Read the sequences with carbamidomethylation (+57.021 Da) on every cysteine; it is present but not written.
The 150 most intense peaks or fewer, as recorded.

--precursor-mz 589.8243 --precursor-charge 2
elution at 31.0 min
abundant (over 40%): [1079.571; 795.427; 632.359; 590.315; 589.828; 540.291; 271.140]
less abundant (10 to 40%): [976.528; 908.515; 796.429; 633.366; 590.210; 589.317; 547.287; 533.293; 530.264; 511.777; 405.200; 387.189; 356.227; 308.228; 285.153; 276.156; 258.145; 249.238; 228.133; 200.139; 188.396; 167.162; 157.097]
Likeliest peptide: VGNLYVKEEK
Confidence: almost certain
Other possibilities: none found
Modified residues: none
Formula: C53H87N13O17
Calculated mass: 1177.6343 Da
Precursor mass error: -0.2 ppm
Intensity explained: 80%
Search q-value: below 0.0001
Source protein: DUF505 domain-containing protein (EYH37_06050, A0A9D0YPY0)
Organism: Aquifex aeolicus
Neutral mass: 1177.634 Da
Interpreted peaks: b2 = 157.097, NL-CO internal = 200.139, NL internal = 228.133, y2-H2O = 258.145, b3 = 271.140, y2 = 276.156, y3-H2O = 387.189, y3 = 405.200, y8^2+ = 511.777, b5-NH3 = 530.264, y4 = 533.293, y9^2+ = 540.291, b5 = 547.287, precursor^2+ = 589.828, y5 = 632.359, y5 isotope = 633.366, y6 = 795.427, y6 isotope = 796.429, y7 = 908.515, y9 = 1079.571

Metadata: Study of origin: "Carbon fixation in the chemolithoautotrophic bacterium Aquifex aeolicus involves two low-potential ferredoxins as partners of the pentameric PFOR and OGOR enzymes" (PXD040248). Origin (species): Aquifex aeolicus. Cells lysed, total soluble and membrane proteins solubilised in 5% SDS, trypsin digested on S-Trap micro columns; nano-LC C18 (EASY-spray) on Q Exactive Plus, top-10 data-dependent acquisition, Proteome Discoverer/Sequest search. Conditions of this sample: strain: VF5; material: cells; medium: SME mineral medium with H2/CO2 and thiosulfate; time: late exponential phase; extract: soluble fraction. Peptides were produced with trypsin as the protease. Peptides were fragmented with HCD.